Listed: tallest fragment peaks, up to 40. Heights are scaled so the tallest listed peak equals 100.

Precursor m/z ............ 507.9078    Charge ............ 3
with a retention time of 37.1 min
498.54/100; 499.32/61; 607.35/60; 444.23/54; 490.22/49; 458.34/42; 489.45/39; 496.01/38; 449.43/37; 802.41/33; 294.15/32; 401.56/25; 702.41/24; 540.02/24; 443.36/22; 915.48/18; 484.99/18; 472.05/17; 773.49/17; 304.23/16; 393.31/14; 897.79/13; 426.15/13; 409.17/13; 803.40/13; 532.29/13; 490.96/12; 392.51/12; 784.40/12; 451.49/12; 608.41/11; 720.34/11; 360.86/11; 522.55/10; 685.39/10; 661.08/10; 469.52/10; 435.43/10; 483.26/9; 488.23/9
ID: EANETQELVVDM[+15.9949]K - 0.99
PTMs: oxidation on M12; Formula: C62H104N16O26S; Calculated monoisotopic mass: 1520.7028 Da; Bonds covered: 6 of 12; Protein match: D-proline reductase (Dithiol) proprotein PrdA (prdA, A0A9P3YR60); Residues: 209-221; Measured neutral mass: 1520.702 Da; Residues the ladder does not order: E1-E4, Q6-E7, M12-K13
Fragment assignments: 294.15: y2, 304.23: y5++, 360.86: y6++, 409.17: y3, 426.15: b4-H2O, 444.23: b4, 449.43: b8-H2O++, 458.34: b8++, 489.45: y8++, 540.02: y9++, 607.35: y5, 608.41: y5 isotope, 702.41: y6-H2O, 720.34: y6, 802.41: b7, 803.40: b7 isotope, 915.48: b8

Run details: The specimen is from Clostridioides difficile 050-P50-2011. Conditions of this sample: material: cells (cytoplasmic proteome); genotype: wild type; treatment: high iron; dose: 15 µM iron; time: exponential growth phase; medium: Clostridium difficile minimal medium (CDMM). Peptides were generated by digestion with trypsin. Mass spectrometer LTQ Orbitrap Elite, fragmentation CID. Expect fragment mass errors of up to 0.5 m/z.